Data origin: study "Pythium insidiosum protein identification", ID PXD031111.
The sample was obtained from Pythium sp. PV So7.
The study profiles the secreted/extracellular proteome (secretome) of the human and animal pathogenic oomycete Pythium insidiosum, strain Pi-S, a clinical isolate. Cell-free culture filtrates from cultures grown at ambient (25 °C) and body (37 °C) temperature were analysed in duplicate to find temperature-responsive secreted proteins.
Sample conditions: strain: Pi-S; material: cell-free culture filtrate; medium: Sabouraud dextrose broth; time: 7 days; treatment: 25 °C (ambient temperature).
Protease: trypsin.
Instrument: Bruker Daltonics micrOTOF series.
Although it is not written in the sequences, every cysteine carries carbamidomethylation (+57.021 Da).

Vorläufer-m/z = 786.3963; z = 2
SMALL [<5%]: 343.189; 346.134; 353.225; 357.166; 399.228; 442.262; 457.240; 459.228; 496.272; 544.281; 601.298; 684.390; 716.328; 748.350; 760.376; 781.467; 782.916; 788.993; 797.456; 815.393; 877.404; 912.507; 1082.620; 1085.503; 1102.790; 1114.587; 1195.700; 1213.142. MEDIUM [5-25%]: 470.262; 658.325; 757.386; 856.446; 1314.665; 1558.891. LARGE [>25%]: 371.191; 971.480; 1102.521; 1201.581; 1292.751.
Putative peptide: DAALVMDVVNSFYK 0.99
Calculated mass: 1570.7701 Da | Precursor mass error: +5.0 ppm | Share of listed intensity explained: 72% | Bonds covered: 9 of 13 | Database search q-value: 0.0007 | Source protein: glucan 1,4-alpha-glucosidase (P43SY_005952, A0AAD5Q595) | Position in protein: 222-235 | Precursor neutral mass: 1570.778 Da
Fragment assignments: b4 at 371.191, a5 at 442.262, y3 at 457.240, int LVMD at 459.228, b5 at 470.262, y4 at 544.281, b6 at 601.298, y5 at 658.325, b7 at 716.328, y6 at 757.386, b8 at 815.393, y7 at 856.446, y8 at 971.480, y9-NH3 at 1085.503, y9 at 1102.521, y10 at 1201.581, y11 at 1314.665